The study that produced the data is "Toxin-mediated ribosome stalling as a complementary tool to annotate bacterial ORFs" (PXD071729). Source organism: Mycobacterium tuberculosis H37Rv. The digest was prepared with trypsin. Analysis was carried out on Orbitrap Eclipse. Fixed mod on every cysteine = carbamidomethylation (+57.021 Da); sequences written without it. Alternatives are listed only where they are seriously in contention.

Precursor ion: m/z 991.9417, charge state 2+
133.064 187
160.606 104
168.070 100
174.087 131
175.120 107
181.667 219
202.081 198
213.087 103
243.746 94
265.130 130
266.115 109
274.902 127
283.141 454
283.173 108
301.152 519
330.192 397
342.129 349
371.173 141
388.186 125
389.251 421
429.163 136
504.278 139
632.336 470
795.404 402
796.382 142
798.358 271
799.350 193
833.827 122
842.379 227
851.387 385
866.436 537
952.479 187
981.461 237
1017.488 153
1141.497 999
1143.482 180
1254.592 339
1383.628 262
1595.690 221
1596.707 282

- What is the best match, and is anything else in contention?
  NSVSPDEICDAYGADTLR
ID confidence: firm, 99%
Runners-up: none found

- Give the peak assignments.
  175.120 = y1 | 389.251 = y3 | 504.278 = y4 | 632.336 = y6 | 795.404 = y7 | 866.436 = y8 | 981.461 = y9 | 1141.497 = y10 | 1254.592 = y11 | 1383.628 = y12 | 1595.690 = y14 | 798.358 = y14^2+ | 202.081 = b2 | 301.152 = b3 | 388.186 = b4 | 842.379 = b8 | 283.141 = b3-H2O | 174.087 = a2 | 213.087 = internal PD | 342.129 = internal PDE | 429.163 = internal SPDE

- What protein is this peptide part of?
  Leucine--tRNA ligase (leuS, P9WFV1), residues 746 to 763.

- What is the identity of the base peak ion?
  m/z 1141.497 is identified as y10, representing the last 10 residues (CDAYGADTLR), charge 1+.

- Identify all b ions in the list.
  b2, b3, b4 and b8.

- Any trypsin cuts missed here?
  Zero.